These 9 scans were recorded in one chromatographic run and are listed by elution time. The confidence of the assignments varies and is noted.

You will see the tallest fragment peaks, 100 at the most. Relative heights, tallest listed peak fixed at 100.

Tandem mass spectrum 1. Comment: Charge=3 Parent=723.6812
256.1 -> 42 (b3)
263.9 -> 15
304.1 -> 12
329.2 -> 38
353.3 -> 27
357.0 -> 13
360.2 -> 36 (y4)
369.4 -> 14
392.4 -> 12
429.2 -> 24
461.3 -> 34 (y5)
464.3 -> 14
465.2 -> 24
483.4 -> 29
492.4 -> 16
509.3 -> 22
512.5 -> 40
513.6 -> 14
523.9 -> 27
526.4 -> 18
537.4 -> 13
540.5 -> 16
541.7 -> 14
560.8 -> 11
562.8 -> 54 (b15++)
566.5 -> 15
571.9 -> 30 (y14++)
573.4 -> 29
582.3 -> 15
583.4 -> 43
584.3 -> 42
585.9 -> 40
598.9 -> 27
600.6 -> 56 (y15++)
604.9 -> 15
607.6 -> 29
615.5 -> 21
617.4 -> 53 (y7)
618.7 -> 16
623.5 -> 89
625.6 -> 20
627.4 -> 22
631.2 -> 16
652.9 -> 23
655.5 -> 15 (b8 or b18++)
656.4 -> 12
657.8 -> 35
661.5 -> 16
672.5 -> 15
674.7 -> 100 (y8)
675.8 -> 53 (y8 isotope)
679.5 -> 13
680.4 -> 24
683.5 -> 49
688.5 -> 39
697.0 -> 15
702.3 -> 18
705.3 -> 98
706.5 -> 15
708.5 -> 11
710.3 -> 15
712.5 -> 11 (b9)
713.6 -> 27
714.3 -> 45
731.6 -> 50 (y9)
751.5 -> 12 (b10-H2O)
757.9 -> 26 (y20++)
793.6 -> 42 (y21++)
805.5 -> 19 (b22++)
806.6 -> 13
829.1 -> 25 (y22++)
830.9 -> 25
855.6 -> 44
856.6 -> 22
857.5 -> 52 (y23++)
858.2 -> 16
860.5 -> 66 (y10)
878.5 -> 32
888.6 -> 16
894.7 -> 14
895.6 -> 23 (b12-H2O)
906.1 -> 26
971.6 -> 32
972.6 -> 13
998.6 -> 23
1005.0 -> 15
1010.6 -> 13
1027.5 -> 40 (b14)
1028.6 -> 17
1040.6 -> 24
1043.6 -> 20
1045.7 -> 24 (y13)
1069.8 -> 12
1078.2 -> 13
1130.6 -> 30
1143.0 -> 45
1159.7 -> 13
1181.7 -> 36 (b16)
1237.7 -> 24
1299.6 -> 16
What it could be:
#1 LAAAEGAAGGSGGGPGGAEGGGVTGGAR, secure, 99%
Cleavages seen: 17 of 27
Source protein: Proline-rich protein 36 (PRR36, Q9H6K5)
Position in protein: 1267-1294
Order not fixed by the main ion series: L1-A3, A4-E5, G10-G13, G17-A18, G25-R28

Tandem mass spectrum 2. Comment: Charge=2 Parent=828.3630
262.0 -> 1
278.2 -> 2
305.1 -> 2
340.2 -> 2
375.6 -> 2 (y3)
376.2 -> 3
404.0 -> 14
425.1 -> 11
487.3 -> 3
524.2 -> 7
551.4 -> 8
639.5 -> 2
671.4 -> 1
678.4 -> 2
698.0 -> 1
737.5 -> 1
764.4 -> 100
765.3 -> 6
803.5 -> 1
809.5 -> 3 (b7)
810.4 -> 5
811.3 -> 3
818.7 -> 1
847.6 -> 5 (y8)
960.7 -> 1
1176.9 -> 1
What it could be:
#1 NFM[+15.9949]ASELDDNAGLSR, uncertain, 50%
#2 something unlisted, uncertain, 50%

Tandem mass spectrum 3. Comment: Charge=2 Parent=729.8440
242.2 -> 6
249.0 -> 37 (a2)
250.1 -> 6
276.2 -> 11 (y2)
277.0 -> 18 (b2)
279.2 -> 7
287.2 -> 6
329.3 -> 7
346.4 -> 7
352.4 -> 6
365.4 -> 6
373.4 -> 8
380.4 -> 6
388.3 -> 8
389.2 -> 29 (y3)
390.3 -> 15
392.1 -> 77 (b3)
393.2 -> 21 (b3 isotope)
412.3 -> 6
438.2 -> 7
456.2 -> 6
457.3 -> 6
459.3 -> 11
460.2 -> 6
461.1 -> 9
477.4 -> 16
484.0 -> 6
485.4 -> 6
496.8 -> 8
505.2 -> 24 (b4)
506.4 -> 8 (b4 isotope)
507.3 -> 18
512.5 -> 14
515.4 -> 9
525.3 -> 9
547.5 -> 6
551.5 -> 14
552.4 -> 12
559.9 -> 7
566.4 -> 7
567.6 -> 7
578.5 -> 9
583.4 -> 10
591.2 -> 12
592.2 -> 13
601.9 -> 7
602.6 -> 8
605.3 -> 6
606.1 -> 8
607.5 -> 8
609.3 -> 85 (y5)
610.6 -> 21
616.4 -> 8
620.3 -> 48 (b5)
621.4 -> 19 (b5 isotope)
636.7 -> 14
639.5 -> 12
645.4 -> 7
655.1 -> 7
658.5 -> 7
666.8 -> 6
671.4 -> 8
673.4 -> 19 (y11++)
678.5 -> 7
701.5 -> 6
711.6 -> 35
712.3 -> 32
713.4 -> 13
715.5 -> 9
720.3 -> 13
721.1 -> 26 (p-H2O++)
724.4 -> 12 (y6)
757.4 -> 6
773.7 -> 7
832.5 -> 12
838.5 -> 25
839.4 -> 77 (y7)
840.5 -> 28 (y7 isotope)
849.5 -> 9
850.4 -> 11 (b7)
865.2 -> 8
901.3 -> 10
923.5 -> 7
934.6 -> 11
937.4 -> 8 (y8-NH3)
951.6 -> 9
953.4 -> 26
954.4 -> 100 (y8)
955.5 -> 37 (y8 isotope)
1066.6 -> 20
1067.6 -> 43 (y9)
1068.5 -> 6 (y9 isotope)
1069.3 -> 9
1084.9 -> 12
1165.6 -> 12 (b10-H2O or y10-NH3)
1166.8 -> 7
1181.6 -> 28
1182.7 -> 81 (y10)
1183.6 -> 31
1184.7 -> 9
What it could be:
#1 LYDLDN[+0.9840]DGYITR, secure, 98%
Cleavages seen: 9 of 11
Source protein: Neuronal calcium sensor 1 (NCS1, P62166)
Position in protein: 107-118
Order not fixed by the main ion series: G8-Y9, T11-R12

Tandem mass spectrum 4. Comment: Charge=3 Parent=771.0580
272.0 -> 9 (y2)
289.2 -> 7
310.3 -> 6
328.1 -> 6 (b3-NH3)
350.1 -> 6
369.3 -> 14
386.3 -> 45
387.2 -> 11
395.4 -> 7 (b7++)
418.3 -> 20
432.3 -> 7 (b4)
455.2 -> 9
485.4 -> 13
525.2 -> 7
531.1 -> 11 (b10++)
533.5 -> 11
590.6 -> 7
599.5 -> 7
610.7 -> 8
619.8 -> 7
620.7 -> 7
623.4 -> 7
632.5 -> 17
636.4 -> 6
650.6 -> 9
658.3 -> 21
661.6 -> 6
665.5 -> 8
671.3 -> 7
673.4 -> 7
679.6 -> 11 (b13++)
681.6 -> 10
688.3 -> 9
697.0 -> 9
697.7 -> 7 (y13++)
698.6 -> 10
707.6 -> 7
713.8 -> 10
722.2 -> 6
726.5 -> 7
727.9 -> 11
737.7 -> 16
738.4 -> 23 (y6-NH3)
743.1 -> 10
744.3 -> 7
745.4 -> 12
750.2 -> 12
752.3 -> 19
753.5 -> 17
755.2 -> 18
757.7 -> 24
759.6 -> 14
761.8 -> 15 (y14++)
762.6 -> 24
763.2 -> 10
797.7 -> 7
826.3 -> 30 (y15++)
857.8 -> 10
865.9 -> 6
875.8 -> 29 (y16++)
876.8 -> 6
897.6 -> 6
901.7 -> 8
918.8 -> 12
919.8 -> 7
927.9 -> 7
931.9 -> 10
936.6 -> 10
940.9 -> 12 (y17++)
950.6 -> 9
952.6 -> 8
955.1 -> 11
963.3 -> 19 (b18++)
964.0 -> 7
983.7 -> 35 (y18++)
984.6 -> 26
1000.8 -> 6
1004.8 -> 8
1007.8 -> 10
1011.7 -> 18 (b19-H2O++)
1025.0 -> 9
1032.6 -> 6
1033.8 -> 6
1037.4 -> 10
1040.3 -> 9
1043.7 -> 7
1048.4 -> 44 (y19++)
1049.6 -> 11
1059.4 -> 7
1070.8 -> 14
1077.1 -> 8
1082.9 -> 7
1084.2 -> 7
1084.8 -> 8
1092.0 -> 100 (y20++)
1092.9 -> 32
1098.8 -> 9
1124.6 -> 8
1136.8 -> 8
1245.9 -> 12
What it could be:
#1 KSESEVEEAAAIIAQRPDN[+0.9840]PR, uncertain, 40%
#2 KSESEVEEAAAIIAQ[+0.9840]RPDNPR, outside chance, 10%
#3 something unlisted, uncertain, 50%

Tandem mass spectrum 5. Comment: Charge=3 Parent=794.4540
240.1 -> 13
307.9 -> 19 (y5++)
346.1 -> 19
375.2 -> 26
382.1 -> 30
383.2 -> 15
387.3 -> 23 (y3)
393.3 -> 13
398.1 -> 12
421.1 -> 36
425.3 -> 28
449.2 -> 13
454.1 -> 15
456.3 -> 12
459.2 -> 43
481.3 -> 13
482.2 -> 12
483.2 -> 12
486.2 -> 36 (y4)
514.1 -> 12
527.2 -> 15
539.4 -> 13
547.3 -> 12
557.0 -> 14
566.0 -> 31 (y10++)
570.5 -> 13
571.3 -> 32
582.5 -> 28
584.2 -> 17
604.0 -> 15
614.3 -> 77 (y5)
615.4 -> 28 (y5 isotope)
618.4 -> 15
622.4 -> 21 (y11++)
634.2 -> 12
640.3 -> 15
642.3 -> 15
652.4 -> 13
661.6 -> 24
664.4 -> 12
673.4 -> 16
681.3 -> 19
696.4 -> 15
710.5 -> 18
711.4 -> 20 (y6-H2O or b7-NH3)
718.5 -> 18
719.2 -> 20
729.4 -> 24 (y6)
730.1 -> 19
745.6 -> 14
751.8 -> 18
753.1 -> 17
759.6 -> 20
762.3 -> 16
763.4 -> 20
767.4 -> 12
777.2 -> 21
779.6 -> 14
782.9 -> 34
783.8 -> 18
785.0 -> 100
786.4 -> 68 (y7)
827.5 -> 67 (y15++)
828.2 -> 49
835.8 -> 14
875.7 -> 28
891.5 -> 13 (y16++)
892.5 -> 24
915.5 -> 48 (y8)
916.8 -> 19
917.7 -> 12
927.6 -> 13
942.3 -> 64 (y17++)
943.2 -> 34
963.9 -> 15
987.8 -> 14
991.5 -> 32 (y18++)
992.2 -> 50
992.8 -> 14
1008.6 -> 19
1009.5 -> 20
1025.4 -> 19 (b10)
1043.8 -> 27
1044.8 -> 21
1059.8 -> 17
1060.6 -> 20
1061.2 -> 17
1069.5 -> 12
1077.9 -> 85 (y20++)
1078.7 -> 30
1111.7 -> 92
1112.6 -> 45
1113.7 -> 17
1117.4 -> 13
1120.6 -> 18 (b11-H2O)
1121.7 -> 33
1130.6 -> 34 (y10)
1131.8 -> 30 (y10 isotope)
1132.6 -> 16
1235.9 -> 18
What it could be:
#1 QVGN[+0.9840]VTKPTVIISQEGDKVVIR, probable, 95%
Cleavages seen: 14 of 21
Source protein: Fatty acid-binding protein, brain (FABP7, O15540)
Position in protein: 32-53
Order not fixed by the main ion series: Q1-V2, G3-N4, P8-V10, S13-Q14, V20-R22

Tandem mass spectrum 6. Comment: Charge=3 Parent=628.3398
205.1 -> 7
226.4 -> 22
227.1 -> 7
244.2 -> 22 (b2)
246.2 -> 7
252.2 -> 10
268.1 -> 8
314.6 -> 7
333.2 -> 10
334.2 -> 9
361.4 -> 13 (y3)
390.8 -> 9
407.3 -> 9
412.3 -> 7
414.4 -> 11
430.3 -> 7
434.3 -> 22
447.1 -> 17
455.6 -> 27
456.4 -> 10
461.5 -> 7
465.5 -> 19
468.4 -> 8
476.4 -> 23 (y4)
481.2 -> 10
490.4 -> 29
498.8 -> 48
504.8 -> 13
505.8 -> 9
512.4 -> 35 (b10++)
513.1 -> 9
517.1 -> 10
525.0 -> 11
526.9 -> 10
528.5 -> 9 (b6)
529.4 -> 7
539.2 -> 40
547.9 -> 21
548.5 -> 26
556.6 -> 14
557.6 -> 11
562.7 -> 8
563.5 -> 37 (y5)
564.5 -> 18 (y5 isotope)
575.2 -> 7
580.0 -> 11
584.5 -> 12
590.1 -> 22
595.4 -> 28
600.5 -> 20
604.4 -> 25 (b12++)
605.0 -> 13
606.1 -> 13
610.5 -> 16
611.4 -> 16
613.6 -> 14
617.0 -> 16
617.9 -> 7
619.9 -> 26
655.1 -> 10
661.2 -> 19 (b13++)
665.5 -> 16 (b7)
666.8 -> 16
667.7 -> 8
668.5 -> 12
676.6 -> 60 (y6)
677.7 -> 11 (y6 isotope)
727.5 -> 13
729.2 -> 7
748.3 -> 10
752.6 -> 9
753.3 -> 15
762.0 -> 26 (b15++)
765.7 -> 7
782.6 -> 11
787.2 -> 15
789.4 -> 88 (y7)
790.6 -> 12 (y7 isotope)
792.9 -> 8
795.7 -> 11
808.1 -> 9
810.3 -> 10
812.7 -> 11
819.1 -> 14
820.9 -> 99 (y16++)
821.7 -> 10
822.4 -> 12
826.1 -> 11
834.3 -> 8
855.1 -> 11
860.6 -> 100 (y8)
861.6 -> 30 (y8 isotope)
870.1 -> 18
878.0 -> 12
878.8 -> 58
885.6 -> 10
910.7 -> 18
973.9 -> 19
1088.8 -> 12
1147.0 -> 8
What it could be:
#1 KN[+0.9840]GGLGHMNIALLSDLTK, probable, 90%
#2 KNGGLGHMN[+0.9840]IALLSDLTK, outside chance, 10%
Cleavages seen: 9 of 17
Source protein: Thioredoxin-dependent peroxide reductase, mitochondrial (PRDX3, P30048)
Position in protein: 149-166
Order not fixed by the main ion series: K1-N2, G3-G6, M8-I10, L16-K18

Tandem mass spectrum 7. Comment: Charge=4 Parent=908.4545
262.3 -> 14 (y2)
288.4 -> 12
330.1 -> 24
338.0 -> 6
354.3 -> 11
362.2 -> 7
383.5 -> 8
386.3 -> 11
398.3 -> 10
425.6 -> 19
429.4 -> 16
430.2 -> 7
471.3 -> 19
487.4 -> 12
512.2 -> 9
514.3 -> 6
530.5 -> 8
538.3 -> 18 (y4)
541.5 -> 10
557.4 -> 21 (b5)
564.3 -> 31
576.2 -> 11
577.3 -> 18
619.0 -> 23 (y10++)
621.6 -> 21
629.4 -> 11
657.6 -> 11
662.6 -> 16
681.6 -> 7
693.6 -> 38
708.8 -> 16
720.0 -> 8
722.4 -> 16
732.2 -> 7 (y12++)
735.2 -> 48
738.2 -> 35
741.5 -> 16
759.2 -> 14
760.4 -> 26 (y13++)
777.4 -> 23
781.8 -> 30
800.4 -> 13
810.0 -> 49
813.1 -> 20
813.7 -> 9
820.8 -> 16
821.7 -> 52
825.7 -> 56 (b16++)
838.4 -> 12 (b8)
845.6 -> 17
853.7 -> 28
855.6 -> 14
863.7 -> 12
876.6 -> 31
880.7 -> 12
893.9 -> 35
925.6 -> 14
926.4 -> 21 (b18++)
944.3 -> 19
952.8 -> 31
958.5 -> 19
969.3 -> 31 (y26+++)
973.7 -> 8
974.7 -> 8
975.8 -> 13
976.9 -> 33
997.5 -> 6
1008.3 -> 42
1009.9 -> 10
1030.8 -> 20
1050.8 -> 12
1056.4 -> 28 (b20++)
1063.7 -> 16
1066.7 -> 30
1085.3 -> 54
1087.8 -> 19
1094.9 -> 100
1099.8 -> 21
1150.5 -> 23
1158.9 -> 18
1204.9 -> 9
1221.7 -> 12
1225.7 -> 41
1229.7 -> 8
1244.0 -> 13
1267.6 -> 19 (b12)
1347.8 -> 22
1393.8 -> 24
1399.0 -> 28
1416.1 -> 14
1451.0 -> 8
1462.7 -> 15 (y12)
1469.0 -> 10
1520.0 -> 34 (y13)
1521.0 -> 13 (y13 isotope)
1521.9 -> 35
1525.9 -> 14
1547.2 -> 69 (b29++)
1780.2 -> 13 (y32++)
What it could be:
#1 AQDEIPALSVSRPQTGLSFLGPEPEDLEDLYSR via the M+1 peak, favoured, 65%
#2 AQDEIPALSVSRPQ[+0.9840]TGLSFLGPEPEDLEDLYSR, outside chance, 10%
#3 something unlisted, outside chance, 25%

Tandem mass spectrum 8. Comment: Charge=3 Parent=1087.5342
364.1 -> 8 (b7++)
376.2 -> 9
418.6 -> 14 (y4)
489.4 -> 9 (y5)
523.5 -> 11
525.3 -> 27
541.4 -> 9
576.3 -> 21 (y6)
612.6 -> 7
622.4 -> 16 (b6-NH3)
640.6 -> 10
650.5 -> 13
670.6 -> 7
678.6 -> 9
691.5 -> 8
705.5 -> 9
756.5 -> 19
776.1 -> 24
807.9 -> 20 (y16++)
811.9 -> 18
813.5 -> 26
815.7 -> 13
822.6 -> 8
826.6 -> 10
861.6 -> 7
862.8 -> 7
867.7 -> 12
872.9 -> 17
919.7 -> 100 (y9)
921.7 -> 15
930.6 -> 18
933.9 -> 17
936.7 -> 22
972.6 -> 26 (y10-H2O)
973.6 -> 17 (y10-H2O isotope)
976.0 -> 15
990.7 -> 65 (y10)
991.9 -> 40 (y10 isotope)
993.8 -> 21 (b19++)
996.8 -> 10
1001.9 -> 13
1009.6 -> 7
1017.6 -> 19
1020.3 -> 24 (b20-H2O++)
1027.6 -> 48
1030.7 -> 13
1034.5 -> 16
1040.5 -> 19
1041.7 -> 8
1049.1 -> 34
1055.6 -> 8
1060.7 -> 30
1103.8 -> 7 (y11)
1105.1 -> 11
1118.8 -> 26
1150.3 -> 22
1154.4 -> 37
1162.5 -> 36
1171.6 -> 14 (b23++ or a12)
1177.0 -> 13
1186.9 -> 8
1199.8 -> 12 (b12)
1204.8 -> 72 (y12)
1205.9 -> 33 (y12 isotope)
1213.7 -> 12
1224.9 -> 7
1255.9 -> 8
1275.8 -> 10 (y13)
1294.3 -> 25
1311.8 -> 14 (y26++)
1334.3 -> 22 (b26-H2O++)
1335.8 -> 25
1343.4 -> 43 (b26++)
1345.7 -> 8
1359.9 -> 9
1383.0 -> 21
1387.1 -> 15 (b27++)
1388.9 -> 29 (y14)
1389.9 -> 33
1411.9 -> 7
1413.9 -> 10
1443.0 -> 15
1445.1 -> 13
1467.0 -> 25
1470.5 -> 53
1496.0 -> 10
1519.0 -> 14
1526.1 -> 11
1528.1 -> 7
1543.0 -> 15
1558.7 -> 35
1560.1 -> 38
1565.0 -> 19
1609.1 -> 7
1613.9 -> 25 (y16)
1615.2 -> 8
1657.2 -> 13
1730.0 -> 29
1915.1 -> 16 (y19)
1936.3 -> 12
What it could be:
#1 HLSN[+0.9840]VSSTGSIDM[+15.9949]VDSPQLATLADEVSASLAK, favoured, 70%
#2 HLSNVSSTGSIDM[+15.9949]VDSPQ[+0.9840]LATLADEVSASLAK, outside chance, 15%
#3 something unlisted, outside chance, 15%
Source protein: Microtubule-associated protein tau (MAPT, P10636)
Position in protein: 724-755

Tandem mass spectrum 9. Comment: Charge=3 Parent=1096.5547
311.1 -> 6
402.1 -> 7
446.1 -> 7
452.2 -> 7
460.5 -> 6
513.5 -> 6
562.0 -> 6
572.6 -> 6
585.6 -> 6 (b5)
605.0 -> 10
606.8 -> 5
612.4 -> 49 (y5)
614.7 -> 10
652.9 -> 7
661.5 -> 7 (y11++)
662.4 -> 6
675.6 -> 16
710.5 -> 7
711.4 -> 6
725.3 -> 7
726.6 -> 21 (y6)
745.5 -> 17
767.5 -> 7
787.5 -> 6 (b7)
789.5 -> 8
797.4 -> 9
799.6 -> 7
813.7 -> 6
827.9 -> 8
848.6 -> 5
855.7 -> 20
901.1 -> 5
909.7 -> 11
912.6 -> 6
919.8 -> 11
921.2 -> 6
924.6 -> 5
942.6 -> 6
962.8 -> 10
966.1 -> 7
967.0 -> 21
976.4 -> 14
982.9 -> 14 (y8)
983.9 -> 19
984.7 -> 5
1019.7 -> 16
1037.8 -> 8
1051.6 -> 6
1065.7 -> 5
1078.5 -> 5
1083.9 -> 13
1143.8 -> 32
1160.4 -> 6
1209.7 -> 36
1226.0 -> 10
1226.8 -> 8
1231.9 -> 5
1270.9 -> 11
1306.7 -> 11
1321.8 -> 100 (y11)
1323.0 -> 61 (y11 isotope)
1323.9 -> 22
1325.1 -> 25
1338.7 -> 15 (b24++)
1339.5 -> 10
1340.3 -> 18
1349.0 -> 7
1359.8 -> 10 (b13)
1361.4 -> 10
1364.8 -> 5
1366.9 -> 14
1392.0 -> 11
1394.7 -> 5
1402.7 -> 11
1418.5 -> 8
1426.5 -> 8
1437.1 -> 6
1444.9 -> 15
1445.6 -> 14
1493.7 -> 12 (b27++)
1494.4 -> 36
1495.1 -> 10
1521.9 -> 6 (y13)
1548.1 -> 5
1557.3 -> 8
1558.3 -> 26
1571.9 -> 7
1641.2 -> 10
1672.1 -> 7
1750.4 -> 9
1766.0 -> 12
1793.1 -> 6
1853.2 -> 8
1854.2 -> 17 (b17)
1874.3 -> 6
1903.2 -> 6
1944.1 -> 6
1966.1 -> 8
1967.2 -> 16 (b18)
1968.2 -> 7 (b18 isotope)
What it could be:
#1 KLDLDN[+0.9840]SGSLSVEEFMSLPELQQNPLVQR, uncertain, 55%
#2 KLDLDNSGSLSVEEFMSLPELQQ[+0.9840]NPLVQR, outside chance, 20%
#3 KLDLDNSGSLSVEEFMSLPELQQN[+0.9840]PLVQR, outside chance, 5%
#4 something unlisted, outside chance, 20%
Source protein: Calcineurin subunit B type 1 (PPP3R1, P63098)
Position in protein: 29-57

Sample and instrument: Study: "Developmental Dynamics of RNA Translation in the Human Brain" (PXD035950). The sample under study is from Homo sapiens. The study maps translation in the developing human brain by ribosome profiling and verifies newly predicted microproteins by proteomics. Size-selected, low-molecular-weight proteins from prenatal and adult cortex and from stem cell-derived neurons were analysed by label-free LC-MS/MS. Sample conditions: material: cerebral cortex; time: prenatal. Protease used: trypsin. Instrument used: LTQ Orbitrap Velos. Fragmentation used: CID. MS2 resolution: low (0.5 m/z tolerance).